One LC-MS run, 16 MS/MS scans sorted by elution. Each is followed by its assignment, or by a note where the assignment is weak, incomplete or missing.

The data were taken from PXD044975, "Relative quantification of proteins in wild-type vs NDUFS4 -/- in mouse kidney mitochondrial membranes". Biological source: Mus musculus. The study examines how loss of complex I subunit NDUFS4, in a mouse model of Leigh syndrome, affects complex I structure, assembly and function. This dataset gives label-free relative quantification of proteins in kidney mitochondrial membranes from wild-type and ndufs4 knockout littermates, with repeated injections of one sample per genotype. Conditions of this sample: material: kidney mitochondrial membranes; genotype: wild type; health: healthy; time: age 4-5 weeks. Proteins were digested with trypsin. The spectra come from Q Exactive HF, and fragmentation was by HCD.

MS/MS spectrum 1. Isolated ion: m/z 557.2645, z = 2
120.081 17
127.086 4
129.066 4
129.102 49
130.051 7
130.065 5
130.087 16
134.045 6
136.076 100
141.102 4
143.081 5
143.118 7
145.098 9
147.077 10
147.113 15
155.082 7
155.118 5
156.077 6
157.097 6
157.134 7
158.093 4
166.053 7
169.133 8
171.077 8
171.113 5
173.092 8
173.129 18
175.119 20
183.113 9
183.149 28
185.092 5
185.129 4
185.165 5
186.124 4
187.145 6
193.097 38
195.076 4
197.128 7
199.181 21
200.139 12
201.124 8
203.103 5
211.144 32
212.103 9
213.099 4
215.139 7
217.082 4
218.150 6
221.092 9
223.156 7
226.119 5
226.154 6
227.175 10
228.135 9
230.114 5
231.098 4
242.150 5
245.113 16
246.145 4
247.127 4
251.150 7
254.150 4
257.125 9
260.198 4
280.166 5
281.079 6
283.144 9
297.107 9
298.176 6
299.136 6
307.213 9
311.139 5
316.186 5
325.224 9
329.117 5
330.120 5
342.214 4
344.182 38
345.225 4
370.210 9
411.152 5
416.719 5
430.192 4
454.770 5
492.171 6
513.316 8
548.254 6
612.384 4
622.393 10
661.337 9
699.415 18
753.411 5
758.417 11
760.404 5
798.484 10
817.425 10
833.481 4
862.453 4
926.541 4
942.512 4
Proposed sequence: KGM(ox)NTLVGYD
Estimated probability: 0.60
Alternatives: none of these 0.40
Annotated peaks: immonium Y (136.076), b(8) (817.425), b(6) (661.337), y(2) (297.107), y(1) (134.045), b(5) (548.254), b(7) (760.404), b(2) (186.124)

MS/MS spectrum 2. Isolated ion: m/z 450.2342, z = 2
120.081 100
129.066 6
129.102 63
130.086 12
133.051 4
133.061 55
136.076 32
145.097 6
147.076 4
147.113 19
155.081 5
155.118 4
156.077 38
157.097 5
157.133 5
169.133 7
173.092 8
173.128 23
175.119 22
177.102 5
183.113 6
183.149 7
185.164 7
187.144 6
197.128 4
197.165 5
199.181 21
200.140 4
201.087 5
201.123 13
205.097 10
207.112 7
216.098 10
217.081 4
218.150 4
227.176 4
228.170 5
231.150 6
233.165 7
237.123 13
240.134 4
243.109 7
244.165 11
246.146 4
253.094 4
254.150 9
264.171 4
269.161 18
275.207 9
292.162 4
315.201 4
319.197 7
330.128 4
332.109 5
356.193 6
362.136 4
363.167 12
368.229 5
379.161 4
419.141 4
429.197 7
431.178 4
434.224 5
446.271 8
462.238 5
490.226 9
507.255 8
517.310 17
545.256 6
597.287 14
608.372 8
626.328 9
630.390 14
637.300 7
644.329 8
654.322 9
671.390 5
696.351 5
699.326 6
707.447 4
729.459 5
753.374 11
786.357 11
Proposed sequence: KYSQFIN
Estimated probability: 0.40
Alternatives: none of these 0.60
Annotated peaks: immonium F (120.081), y(1) (133.061), immonium Y (136.076), SQF internal (363.167), b(4)-NH3 (490.226), b(5) (654.322), a(5) (626.328), b(4) (507.255), b(5)-NH3 (637.300), b(2) (292.162), YSQ internal (379.161), y(2) (246.146), a(2) (264.171)

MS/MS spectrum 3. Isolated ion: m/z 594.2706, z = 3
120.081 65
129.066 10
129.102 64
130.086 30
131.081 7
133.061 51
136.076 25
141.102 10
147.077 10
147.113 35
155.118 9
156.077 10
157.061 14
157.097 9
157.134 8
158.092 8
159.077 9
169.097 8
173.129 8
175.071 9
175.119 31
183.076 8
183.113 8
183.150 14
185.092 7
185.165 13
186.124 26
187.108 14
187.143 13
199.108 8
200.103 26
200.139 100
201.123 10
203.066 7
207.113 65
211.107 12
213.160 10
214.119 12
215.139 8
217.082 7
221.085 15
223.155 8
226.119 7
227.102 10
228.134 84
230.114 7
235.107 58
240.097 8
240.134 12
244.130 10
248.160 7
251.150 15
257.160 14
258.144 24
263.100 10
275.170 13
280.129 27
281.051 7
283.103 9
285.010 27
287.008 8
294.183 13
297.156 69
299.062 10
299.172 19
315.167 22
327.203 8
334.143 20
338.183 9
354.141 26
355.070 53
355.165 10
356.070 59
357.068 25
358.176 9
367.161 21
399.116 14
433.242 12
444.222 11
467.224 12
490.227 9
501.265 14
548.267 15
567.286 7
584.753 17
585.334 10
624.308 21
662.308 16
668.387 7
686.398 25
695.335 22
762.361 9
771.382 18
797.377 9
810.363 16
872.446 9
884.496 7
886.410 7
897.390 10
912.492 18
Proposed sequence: TDHITTGASSDFDNATK
Estimated probability: 0.90
Error: -0.7 ppm | Bonds covered: 11 of 16 | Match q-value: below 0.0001 | Cleavage: one end was not made by the enzyme | Order not shown by the fragments: T1-D2, T5-A8, N14-A15
Annotated peaks: immonium F (120.081), y(1)-H2O (129.102), y(1) (147.113), y(1)-NH3 (130.086), b(3) (354.141), y(6) (695.335), y(7) (810.363), y(5) (548.267), y(4) (433.242), b(4) (467.224), y(8) (897.390), b(8) (797.377), b(2) (217.082), y(2) (248.160)

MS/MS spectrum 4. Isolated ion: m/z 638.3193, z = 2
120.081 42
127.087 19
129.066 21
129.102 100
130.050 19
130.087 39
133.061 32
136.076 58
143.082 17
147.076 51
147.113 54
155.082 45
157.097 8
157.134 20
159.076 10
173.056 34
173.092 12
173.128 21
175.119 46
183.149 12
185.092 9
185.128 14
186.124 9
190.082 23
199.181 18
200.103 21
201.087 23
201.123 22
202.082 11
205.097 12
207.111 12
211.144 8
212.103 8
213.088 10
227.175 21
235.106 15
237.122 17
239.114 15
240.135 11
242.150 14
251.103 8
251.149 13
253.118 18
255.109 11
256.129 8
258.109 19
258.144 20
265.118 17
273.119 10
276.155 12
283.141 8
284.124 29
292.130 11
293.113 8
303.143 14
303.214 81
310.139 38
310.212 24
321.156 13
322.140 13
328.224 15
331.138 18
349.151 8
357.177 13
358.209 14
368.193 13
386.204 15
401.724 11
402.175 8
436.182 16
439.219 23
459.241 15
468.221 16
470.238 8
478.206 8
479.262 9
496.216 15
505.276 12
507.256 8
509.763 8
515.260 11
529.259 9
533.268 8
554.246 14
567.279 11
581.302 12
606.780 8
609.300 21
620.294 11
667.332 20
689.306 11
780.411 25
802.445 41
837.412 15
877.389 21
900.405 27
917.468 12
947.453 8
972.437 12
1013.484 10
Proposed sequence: AADTHLIDYEK
Estimated probability: 0.90
Error: +7.6 ppm | Bonds covered: 9 of 10 | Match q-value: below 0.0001 | Order not shown by the fragments: none
Annotated peaks: y(1)-H2O (129.102), immonium Y (136.076), y(1) (147.113), y(1)-NH3 (130.087), y(6) (780.411), y(3) (439.219), b(6) (609.300), y(5) (667.332), y(2)-H2O (258.144), b(3) (258.109), b(2) (143.082), a(5) (468.221), y(7)^2 (459.241), b(8) (837.412), b(5) (496.216), y(4) (554.246), y(7) (917.468), y(2) (276.155), a(6) (581.302), y(9)^2 (567.279), HLID internal (479.262), b(5)-H2O (478.206), y(8)^2 (509.763)

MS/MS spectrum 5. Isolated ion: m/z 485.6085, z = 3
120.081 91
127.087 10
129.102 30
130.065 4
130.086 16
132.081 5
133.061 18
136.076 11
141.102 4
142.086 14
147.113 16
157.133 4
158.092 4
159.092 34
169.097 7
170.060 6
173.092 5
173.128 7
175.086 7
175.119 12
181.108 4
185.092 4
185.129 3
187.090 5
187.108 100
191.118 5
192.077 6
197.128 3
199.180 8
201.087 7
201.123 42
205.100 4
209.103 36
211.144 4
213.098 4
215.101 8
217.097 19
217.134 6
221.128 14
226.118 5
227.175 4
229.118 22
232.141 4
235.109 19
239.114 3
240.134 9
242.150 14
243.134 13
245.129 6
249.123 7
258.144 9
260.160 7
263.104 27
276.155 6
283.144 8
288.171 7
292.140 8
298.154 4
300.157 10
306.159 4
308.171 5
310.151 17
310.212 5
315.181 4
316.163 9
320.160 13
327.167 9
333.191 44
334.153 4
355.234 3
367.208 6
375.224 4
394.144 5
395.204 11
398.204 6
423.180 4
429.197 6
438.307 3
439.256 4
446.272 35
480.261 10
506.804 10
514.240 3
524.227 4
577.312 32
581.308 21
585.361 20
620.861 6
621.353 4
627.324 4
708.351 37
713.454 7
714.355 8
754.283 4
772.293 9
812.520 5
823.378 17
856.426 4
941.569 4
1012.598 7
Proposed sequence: DVDLAEVKPLVEK
Estimated probability: 0.99
Error: +0.6 ppm | Bonds covered: 9 of 12 | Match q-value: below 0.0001 | Cleavage: one end was not made by the enzyme | Order not shown by the fragments: D1-V2, D3-L4, P9-L10
Annotated peaks: a(2) (187.108), y(1)-H2O (129.102), y(5) (585.361), y(1)-NH3 (130.086), y(1) (147.113), y(9)^2 (506.804), y(2)-H2O (258.144), b(2) (215.101), y(9) (1012.598), y(6) (713.454), y(11)^2 (620.861), y(2) (276.155), y(7) (812.520), y(8) (941.569), y(3) (375.224)

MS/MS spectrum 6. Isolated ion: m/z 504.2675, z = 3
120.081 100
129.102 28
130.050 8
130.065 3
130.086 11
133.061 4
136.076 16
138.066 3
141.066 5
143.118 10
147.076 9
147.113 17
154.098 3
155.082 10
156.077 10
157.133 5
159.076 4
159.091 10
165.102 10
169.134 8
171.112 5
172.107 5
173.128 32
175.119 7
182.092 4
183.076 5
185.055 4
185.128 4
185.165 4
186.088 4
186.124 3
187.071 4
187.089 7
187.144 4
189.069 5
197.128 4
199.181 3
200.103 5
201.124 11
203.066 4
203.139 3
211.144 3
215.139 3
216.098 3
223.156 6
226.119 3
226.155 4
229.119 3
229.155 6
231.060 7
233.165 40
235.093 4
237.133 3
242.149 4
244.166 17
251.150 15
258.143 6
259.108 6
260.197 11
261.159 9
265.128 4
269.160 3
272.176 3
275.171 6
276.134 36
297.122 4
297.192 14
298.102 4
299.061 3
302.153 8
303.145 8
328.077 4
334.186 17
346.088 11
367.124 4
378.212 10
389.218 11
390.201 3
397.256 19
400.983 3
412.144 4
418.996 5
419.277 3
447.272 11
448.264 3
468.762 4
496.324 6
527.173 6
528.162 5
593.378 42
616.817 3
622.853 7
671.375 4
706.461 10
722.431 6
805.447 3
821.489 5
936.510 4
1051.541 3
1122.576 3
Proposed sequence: LFQADN(deam)DLPVHLK
Estimated probability: 0.99
Error: -1.4 ppm | Bonds covered: 11 of 12 | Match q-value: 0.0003 | Order not shown by the fragments: L1-F2
Annotated peaks: immonium F (120.081), y(5) (593.378), a(2) (233.165), y(1)-H2O (129.102), y(3) (397.256), y(1) (147.113), PVH internal (334.186), y(5)^2 (297.192), b(3) (389.218), LPVH internal (447.272), y(1)-NH3 (130.086), DN(deam)D internal (346.088), y(2) (260.197), y(6) (706.461), b(2) (261.159), y(4) (496.324), y(7) (821.489), y(8) (936.510), y(8)^2 (468.762), y(9) (1051.541), y(10) (1122.576), y(11)-H2O^2 (616.817)

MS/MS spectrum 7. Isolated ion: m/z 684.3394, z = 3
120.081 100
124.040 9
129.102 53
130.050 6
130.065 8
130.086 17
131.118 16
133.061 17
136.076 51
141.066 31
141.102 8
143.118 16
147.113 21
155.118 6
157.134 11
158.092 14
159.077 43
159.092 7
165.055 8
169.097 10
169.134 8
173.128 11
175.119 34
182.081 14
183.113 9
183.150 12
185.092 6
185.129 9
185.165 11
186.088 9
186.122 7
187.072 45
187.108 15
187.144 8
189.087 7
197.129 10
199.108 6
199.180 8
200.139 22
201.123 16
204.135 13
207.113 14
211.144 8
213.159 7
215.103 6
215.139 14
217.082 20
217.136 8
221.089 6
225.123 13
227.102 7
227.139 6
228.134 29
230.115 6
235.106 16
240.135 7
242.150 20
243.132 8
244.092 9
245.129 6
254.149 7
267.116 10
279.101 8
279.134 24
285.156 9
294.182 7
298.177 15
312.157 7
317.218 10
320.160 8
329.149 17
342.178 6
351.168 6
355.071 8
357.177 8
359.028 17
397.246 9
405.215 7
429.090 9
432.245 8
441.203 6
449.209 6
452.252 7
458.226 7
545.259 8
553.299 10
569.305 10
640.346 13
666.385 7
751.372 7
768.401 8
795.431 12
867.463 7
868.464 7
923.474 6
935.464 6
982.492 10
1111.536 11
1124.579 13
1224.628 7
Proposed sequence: GEEGLNLNLEDVQAHDLGK
Estimated probability: 0.99
Error: -0.2 ppm | Bonds covered: 12 of 18 | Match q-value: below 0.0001 | Cleavage: one end was not made by the enzyme | Order not shown by the fragments: G1-E2, E3-N8
Annotated peaks: y(1)-H2O (129.102), b(2) (187.072), a(2) (159.077), y(1) (147.113), y(1)-NH3 (130.086), y(2)-NH3 (187.108), y(6) (640.346), y(2) (204.135), y(10) (1111.536), y(9) (982.492), y(5) (569.305), y(3) (317.218), y(5)^2 (285.156), y(4) (432.245), NLE internal (357.177), y(7) (768.401), y(2)-H2O (186.122), y(7)-NH3 (751.372), y(8) M+1 (868.464), y(8) (867.463), y(11) (1224.628), NLN internal (342.178)

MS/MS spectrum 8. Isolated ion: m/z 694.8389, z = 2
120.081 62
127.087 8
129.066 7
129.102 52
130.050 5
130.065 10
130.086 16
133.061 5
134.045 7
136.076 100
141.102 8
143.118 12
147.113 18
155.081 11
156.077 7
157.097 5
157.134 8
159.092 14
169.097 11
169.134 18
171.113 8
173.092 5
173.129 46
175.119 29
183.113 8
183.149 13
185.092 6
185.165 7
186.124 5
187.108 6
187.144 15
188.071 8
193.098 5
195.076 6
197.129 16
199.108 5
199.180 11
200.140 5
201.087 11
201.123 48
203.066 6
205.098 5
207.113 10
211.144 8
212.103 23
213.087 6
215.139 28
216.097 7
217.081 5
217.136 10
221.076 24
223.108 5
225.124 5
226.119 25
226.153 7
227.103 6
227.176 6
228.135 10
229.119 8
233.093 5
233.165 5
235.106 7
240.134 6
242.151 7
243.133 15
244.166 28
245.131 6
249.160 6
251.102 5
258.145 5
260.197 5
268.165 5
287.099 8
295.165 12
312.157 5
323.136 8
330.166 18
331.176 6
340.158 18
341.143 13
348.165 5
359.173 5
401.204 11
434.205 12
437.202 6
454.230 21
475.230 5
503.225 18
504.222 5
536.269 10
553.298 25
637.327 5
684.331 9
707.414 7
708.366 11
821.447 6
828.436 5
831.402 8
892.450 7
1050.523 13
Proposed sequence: NPELVPQNYISD
Estimated probability: 0.99
Error: +0.9 ppm | Bonds covered: 7 of 11 | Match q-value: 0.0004 | Cleavage: one end was not made by the enzyme | Order not shown by the fragments: N1-P2, P6-N8, Y9-I10
Annotated peaks: immonium Y (136.076), b(5) (553.298), y(2) (221.076), b(2) (212.103), b(4) (454.230), PQNY internal (503.225), b(3) (341.143), b(5)-NH3 (536.269), b(3)-H2O (323.136), y(1) (134.045), b(8) (892.450), b(4)-NH3 (437.202), b(2)-NH3 (195.076), y(2)-H2O (203.066)

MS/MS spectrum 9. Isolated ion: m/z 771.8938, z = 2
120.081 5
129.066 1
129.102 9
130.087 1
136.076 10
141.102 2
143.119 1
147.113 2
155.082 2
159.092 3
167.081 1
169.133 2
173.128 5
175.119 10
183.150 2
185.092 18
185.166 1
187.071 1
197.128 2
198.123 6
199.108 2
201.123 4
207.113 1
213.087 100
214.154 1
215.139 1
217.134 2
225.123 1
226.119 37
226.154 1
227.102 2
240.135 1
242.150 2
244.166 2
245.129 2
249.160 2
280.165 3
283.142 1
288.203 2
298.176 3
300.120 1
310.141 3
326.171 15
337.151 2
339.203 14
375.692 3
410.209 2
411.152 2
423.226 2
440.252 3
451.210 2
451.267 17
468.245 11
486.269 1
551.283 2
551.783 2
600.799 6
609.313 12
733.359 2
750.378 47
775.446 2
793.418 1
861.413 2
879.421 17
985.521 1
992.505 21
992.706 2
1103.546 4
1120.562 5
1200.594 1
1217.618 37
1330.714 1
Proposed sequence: PDIPQLEPSDYLR
Estimated probability: 0.99
Error: +0.3 ppm | Bonds covered: 9 of 12 | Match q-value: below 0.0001 | Cleavage: one end was not made by the enzyme | Order not shown by the fragments: P1-D2, P8-D10
Annotated peaks: b(2) (213.087), y(6) (750.378), PQ internal (226.119), y(10) (1217.618), y(8) (992.505), a(2) (185.092), y(3) (451.267), y(7) (879.421), b(3) (326.171), IPQ internal (339.203), y(10)^2 (609.313), PQLE internal (468.245), y(1) (175.119), immonium Y (136.076), y(10)-NH3^2 (600.799), PQ-CO internal (198.123), y(9) (1120.562), y(9)-NH3 (1103.546), a(3) (298.176), y(6)^2 (375.692), y(7)-H2O (861.413), QL internal (242.150), y(9)-H2O^2 (551.783), b(5) (551.283), y(2) (288.203), y(6)-NH3 (733.359), EP internal (227.102), b(4) (423.226), EP-CO internal (199.108), QL-CO internal (214.154), PSD internal (300.120), y(10)-NH3 (1200.594)

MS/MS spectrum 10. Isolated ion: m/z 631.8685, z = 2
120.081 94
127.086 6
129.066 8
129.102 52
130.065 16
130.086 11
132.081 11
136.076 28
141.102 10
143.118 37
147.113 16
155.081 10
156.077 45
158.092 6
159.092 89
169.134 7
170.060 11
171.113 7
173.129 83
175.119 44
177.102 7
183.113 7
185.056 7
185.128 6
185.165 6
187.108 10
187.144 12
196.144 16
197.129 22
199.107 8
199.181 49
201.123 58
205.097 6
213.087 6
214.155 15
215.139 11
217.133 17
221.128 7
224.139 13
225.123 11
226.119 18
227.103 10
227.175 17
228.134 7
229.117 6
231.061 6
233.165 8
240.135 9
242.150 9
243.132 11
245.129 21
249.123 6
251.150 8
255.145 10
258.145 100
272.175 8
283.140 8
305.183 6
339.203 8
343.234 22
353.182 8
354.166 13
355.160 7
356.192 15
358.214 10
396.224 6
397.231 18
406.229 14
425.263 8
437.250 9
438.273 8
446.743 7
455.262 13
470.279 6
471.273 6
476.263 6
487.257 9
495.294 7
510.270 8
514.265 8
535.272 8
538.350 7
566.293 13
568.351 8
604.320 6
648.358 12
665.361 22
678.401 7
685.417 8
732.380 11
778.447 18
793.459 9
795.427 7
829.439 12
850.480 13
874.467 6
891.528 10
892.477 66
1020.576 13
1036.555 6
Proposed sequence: ILWGPQLVTVH
Estimated probability: 0.95
Error: +3.3 ppm | Bonds covered: 8 of 10 | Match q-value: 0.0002 | Cleavage: one end was not made by the enzyme | Order not shown by the fragments: P5-Q6
Annotated peaks: immonium W (159.092), a(2) (199.181), y(1) (156.077), y(7)^2 (397.231), b(2) (227.175), y(3) (356.192), y(8) (850.480), y(4) (455.262), y(2) (255.145), y(7) (793.459), y(4)-H2O (437.250), y(5) (568.351), y(9)-NH3^2 (510.270), y(6)-H2O (678.401), y(9) (1036.555), b(4) (470.279)

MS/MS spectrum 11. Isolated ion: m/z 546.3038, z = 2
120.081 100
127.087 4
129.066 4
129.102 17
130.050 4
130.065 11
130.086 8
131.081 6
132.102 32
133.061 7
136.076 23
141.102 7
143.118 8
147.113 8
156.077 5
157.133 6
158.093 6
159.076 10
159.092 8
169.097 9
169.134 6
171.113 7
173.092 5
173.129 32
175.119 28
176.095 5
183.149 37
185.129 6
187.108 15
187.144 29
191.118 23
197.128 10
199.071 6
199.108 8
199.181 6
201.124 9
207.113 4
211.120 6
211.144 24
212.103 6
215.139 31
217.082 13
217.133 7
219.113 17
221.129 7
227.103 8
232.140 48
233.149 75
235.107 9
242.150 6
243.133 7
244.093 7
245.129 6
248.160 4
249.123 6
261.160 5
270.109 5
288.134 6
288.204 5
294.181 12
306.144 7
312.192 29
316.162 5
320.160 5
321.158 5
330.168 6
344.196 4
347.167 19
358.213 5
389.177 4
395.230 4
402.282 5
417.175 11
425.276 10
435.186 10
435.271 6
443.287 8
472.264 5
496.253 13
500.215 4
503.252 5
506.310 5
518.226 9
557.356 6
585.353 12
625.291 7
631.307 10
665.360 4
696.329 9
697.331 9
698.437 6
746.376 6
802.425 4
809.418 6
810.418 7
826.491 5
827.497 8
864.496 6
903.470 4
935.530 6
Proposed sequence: FASEITPITI
Estimated probability: 0.99
Error: +1.8 ppm | Bonds covered: 7 of 9 | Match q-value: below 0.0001 | Cleavage: one end was not made by the enzyme | Order not shown by the fragments: F1-A2, I5-T6
Annotated peaks: immonium F (120.081), y(2) (233.149), y(1) (132.102), y(2)-H2O (215.139), ITP internal (312.192), a(2) (191.118), b(2) (219.113), ITP-H2O internal (294.181), b(4)-H2O (417.175), b(4) (435.186), y(4)-H2O (425.276), b(6)-H2O (631.307), y(4) (443.287), b(3) (306.144), b(3)-H2O (288.134), b(7) (746.376), SEI internal (330.168)

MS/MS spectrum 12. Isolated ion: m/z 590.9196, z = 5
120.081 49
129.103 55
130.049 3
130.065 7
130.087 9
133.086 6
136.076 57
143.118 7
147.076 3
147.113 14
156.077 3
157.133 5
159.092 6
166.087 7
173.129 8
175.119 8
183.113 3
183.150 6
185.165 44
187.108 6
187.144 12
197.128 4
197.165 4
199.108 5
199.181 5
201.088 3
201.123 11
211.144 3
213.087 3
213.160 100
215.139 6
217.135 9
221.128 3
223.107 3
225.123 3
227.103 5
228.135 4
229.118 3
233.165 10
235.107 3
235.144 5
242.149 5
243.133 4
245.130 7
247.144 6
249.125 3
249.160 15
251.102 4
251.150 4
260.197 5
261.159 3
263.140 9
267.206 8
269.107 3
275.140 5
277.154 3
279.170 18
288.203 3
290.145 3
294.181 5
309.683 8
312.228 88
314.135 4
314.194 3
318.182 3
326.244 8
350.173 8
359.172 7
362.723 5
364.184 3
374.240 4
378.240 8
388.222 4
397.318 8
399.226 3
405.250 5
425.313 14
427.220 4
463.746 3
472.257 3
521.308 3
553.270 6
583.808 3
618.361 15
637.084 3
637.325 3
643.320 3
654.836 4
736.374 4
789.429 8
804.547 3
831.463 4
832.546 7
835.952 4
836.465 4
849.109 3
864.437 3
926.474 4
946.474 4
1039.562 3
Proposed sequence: KYLPESLKVYGTVYHMIHGNPFNLK at M+2
Estimated probability: 0.90
Bonds covered: 11 of 24 | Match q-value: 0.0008 | Order not shown by the fragments: K1-L3, P4-L7, K8-Y10, G11-M16, G19-N20
Annotated peaks: immonium Y (136.076), y(1)-H2O (129.103), immonium F (120.081), y(5) (618.361), y(1) (147.113), y(1)-NH3 (130.087), y(5)^2 (309.683), y(7) (789.429), NPF internal (359.172), b(2)-NH3 (275.140), y(2) (260.197), b(3) (405.250), b(3)-NH3 (388.222), LPES internal (427.220), b(7) (831.463), y(3) (374.240), PES internal (314.135), y(4) (521.308), y(8)^2 (463.746), y(15)^2 (864.437), y(9) (1039.562), TVY internal (364.184), PFNL internal (472.257), y(4)^2 (261.159)

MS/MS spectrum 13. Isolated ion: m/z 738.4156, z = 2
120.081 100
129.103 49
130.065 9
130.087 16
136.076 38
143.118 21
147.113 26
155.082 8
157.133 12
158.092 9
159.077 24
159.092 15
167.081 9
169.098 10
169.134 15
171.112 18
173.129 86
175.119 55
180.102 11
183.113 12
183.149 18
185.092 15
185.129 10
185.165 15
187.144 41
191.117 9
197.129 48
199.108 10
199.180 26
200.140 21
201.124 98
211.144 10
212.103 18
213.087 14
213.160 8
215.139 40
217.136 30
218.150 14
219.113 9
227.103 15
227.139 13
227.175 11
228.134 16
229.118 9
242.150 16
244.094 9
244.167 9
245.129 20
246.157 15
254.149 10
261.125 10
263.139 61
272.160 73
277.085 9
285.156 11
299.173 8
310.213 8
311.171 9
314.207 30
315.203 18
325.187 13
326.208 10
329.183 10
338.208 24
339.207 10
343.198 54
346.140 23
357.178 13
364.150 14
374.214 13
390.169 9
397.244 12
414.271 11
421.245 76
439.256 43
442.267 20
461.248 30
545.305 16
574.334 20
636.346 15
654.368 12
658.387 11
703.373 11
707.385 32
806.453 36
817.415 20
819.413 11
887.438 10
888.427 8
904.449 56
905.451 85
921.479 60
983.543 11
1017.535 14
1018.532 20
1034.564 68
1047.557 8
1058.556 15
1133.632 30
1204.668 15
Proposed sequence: TGLAVIDVATNVFR
Estimated probability: 0.99
Error: +1.5 ppm | Bonds covered: 9 of 13 | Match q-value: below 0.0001 | Cleavage: one end was not made by the enzyme | Order not shown by the fragments: T1-G2, T10-F13
Annotated peaks: immonium F (120.081), b(3) (272.160), y(9) (1034.564), y(8) (921.479), y(8)-NH3 (904.449), y(1) (175.119), b(4) (343.198), y(7) (806.453), y(6) (707.385), y(10) (1133.632), y(8)^2 (461.248), b(2) (159.077), b(5) (442.267), a(4) (315.203), GLA internal (242.150), y(11) (1204.668), y(5) (636.346), y(9)-NH3 (1017.535), b(4)-H2O (325.187), a(5) (414.271), b(3)-H2O (254.149), y(1)-NH3 (158.092), a(3) (244.167)

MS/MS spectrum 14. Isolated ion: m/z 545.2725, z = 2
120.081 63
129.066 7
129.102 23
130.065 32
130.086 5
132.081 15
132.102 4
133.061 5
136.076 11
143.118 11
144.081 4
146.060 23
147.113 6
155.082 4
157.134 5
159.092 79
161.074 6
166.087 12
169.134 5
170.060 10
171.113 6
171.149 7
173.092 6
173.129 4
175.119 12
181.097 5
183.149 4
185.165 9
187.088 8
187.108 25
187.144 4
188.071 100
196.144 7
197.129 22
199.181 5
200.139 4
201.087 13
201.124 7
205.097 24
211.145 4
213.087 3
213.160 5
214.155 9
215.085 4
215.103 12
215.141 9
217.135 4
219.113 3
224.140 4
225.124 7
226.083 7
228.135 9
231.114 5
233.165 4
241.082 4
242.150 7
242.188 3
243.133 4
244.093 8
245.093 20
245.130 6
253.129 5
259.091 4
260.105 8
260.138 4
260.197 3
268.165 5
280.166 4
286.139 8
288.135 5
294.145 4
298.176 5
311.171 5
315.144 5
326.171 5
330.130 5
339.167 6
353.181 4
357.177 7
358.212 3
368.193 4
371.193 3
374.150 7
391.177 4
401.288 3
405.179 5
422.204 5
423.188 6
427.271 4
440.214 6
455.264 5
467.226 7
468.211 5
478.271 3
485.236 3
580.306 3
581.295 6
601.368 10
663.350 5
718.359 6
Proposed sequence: QIENLTWW
Estimated probability: 0.75
Alternatives: none of these 0.25
Annotated peaks: immonium W (159.092), y(1) (205.097), a(2) (214.155), y(1)-H2O (187.088), b(4)-H2O (467.226), b(2) (242.150), b(2)-NH3 (225.124), b(5)-NH3 (581.295), b(4)-NH3 (468.211), b(3)-H2O (353.181), b(2)-H2O (224.140), y(2) (391.177), b(3) (371.193), b(5)-H2O (580.306), b(4) (485.236)

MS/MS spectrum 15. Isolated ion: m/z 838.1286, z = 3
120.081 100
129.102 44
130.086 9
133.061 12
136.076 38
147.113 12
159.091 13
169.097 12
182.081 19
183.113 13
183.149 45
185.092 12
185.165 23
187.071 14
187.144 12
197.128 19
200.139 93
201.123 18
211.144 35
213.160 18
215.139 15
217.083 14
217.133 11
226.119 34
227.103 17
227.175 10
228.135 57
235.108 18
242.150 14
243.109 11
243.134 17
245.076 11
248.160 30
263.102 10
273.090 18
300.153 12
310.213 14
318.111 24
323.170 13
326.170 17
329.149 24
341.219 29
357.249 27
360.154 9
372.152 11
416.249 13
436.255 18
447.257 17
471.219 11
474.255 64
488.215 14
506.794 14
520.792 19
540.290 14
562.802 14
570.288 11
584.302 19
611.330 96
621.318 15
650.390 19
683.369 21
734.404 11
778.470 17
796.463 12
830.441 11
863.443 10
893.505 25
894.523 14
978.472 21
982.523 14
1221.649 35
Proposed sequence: LVNQEVLADPLVPPQLTIKDFY
Estimated probability: 0.90
Error: +0.6 ppm | Bonds covered: 9 of 21 | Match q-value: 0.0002 | Cleavage: one end was not made by the enzyme | Order not shown by the fragments: L1-V2, N3-E5, A8-D9, P10-V12, P14-D20
Annotated peaks: immonium F (120.081), y(10)^2 (611.330), immonium Y (136.076), y(10) (1221.649), y(2) (329.149), a(2) (185.165), b(6) (683.369), b(5) (584.302), y(1) (182.081), PPQLTI internal (650.390), b(2) (213.160), PPQL internal (436.255), DPL internal (326.170), PLV internal (310.213), b(9) (982.523), y(9)^2 (562.802), PPQ internal (323.170), b(7) (796.463), LAD internal (300.153), VNQE internal (471.219), NQE internal (372.152)

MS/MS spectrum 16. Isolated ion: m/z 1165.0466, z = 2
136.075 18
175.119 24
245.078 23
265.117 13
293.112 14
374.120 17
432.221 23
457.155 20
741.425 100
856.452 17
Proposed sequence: DEETYEVFAELFDPVIQER
Estimated probability: 0.90
Error: -0.5 ppm | Bonds covered: 6 of 18 | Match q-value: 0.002 | Cleavage: one end was not made by the enzyme | Order not shown by the fragments: D1-E2, T4-F12, P14-I16, Q17-E18
Annotated peaks: y(6) (741.425), y(1) (175.119), y(3) (432.221), b(2) (245.078), b(4)-H2O (457.155), immonium Y (136.075), b(3) (374.120), y(7) (856.452), YE internal (293.112), TY internal (265.117)